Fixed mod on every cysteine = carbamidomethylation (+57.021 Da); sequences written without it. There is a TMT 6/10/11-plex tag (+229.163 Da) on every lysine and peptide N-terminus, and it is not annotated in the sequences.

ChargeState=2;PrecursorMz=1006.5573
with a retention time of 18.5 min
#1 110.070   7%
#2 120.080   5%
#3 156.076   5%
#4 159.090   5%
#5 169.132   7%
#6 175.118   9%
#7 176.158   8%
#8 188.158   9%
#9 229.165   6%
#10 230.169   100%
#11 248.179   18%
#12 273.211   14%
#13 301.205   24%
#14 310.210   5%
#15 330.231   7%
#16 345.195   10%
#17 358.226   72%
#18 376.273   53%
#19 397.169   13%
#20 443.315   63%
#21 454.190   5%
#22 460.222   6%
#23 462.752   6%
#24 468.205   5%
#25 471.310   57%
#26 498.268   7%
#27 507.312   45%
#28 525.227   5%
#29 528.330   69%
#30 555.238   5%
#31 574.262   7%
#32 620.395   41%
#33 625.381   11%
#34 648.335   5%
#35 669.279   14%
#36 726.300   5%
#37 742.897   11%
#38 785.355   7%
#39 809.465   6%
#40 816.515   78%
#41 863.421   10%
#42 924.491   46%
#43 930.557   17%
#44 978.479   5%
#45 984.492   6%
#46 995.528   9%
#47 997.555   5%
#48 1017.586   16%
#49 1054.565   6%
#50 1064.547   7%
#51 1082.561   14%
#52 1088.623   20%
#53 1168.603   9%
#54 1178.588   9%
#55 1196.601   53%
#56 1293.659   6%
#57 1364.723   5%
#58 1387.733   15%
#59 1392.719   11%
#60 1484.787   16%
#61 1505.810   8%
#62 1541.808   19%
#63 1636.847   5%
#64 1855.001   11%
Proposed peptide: AGIGPPSDASNPVLMK (99%)
Error: -8.8 ppm
Precursor neutral mass: 2011.100 Da
Peak labels: 230.169 (cleaved tag), 273.211 (a1), 301.205 (b1), 310.210 (int. PVL), 330.231 (a2), 358.226 (b2), 376.273 (y1), 397.169 (int. PPSD), 443.315 (a3), 468.205 (int. PPSDA), 471.310 (b3), 507.312 (y2), 528.330 (b4), 555.238 (int. PPSDAS), 620.395 (y3), 625.381 (b5), 742.897 (y12^2), 809.465 (b7), 816.515 (y5), 924.491 (b8), 930.557 (y6), 995.528 (b9), 997.555 (precursor-H2O^2), 1017.586 (y7), 1054.565 (a10), 1064.547 (b10-H2O), 1082.561 (b10), 1088.623 (y8), 1168.603 (a11), 1178.588 (b11-H2O), 1196.601 (b11), 1293.659 (b12), 1364.723 (a13), 1387.733 (y11), 1392.719 (b13), 1484.787 (y12), 1505.810 (b14), 1541.808 (y13), 1636.847 (b15)

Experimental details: They suggest casein labelled with tandem mass tags (TMT) and measured in four runs, possibly as a method or standard test. Enzyme used for proteolysis: trypsin. The method of fragmentation was HCD.